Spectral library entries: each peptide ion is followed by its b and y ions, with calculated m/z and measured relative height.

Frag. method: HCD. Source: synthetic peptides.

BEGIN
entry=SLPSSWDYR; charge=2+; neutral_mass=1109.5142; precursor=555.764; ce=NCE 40
mass/charge  intensity    label
175.119      440          y1
201.123      220          b2
338.182      999          y2
453.209      101          y3
455.706      81           y7++
639.289      76           y4
726.321      319          y5
813.353      511          y6
910.405      324          y7
END

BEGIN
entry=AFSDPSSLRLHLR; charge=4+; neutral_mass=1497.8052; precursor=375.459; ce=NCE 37
mass/charge  intensity    label
175.119      820          y1
213.135      15           y3++
219.113      116          b2
269.677      7            y4++
288.203      116          y2
347.727      22           y5++
360.221      57           y9+++
404.269      76           y6++
421.172      13           b4
425.262      156          y3
447.785      327          y7++
491.301      927          y8++
538.346      243          y4
539.828      999          y9++
597.341      10           y10++
640.857      11           y11++
894.563      8            y7
END

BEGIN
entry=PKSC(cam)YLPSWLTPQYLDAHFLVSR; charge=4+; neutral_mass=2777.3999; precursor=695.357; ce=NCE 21
mass/charge  intensity    label
277.161      19           y7+++
375.186      51           b6++
415.238      48           y7++
423.713      26           b7++
467.229      31           b8++
482.589      265          y12+++
516.272      131          y13+++
560.268      159          b9++
610.825      37           y10++
615.993      27           y15+++
616.810      158          b10++
621.372      23           y5
636.281      36           b5
667.334      464          b11++
674.854      35           y11++
677.355      559          y17+++
723.380      999          y12++
749.365      225          b6
773.904      458          y13++
830.446      213          y14++
846.418      49           b7
894.456      28           y22+++
923.486      70           y15++
933.450      55           b8
967.002      40           y16++
1015.528     78           y17++
1119.529     31           b9
1232.613     25           b10
1333.661     38           b11
END

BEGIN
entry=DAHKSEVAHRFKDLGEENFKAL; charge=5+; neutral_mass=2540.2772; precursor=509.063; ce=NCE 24
mass/charge  intensity    label
132.102      791          y1
187.071      113          b2
203.139      221          y2
239.655      55           y4++
296.676      118          y5++
324.130      65           b3
331.234      332          y3
361.198      92           y6++
384.188      56           b7++
452.225      57           b4
478.302      549          y4
488.236      892          b9++
507.923      115          b13+++
545.618      289          b14+++
564.625      265          b15+++
592.345      594          y5
607.639      999          b16+++
625.336      119          y16+++
650.654      433          b17+++
688.668      323          b18+++
697.360      154          y18+++
721.388      145          y6
737.691      153          b19+++
809.424      123          y21+++
END

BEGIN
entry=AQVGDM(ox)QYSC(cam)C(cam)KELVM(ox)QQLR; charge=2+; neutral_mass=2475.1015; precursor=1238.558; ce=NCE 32
mass/charge  intensity    label
175.119      711          y1
200.103      999          b2
288.203      241          y2
299.171      164          b3
416.262      452          y3
471.220      117          b5
544.320      570          y4
618.255      123          b6
691.356      905          y5
746.314      189          b7
790.424      456          y6
903.508      513          y7
909.377      234          b8
1032.551     575          y8
1203.039     107          y19++
1320.676     159          y10
1480.707     225          y11
1567.739     374          y12
1686.692     104          b14
END

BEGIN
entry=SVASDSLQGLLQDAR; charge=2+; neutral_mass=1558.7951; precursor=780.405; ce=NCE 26
mass/charge  intensity    label
175.119      86           y1
187.108      325          b2
246.156      112          y2
258.145      205          b3
361.183      238          y3
460.204      92           b5
489.242      359          y4
602.326      359          y5
687.355      176          y13++
715.410      102          y6
772.431      999          y7
900.490      520          y8
1013.574     260          y9
1100.606     314          y10
1215.633     222          y11
1302.665     291          y12
1373.702     237          y13
END

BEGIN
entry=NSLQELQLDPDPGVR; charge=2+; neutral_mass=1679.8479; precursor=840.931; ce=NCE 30
mass/charge  intensity    label
175.119      38           y1
202.082      74           b2
315.166      119          b3
428.262      999          y4
443.225      37           b4
572.267      85           b5
640.341      440          y6
685.352      26           b6
755.368      113          y7
813.410      18           b7
868.452      103          y8
926.494      8            b8
996.511      177          y9
1109.595     119          y10
1238.638     99           y11
1366.696     53           y12
END

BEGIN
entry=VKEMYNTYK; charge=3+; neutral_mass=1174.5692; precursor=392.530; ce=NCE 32
mass/charge  intensity    label
147.113      999          y1
179.110      9            b3++
206.116      25           y3++
228.171      310          b2
310.176      988          y2
326.162      14           b5++
357.213      489          b3
411.224      648          y3
488.254      231          b4
525.267      563          y4
538.758      70           y8++
651.317      40           b5
688.330      187          y5
765.360      17           b6
819.371      119          y6
948.413      127          y7
END